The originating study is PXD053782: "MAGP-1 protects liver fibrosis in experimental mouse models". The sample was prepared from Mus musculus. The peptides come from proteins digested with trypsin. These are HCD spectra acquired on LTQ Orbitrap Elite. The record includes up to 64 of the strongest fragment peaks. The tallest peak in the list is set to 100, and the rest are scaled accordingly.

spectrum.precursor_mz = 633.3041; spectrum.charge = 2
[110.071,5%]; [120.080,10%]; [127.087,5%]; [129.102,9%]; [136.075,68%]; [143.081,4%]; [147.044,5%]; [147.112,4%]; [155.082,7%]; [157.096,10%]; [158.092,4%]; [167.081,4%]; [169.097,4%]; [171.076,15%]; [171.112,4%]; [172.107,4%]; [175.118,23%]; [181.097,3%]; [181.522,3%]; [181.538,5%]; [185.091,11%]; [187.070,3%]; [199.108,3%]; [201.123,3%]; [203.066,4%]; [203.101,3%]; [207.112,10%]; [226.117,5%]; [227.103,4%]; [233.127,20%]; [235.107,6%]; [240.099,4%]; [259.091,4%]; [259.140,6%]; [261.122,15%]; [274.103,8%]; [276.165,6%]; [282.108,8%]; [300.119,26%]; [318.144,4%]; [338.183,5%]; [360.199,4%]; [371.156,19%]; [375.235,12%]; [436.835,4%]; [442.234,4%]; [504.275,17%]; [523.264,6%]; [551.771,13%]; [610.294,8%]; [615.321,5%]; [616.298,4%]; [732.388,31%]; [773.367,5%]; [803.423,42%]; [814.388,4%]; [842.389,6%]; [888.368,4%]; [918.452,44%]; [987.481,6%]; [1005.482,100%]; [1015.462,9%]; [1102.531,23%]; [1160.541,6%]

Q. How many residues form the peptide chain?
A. It has 11 residues.

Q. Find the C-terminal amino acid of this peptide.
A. Arginine [R].

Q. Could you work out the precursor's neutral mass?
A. Neutral mass = 2 × (m/z − 1.00728) = 1264.594 Da.

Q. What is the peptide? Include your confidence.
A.
  YPSDAVEEVTR, confident, 99%

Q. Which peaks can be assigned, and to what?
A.
136.075,imm. Y
157.096,internal-PS-CO
158.092,y1-NH3
167.081,internal-PS-H2O
171.112,internal-AV
175.118,y1
185.091,internal-PS
187.070,internal-DA
201.123,internal-VT
203.066,internal-SD
233.127,a2
259.091,internal-EE
259.140,y2-NH3
261.122,b2
274.103,internal-SDA
276.165,y2
282.108,internal-PSD-H2O
300.119,internal-PSD
371.156,internal-PSDA
375.235,y3
504.275,y4
551.771,y10(2+)
616.298,y5-NH3
732.388,y6
803.423,y7
918.452,y8
1005.482,y9
1102.531,y10

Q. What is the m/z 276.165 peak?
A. The annotation at m/z 276.165 is y2, which stands for the last 2 residues (TR), charge 1+.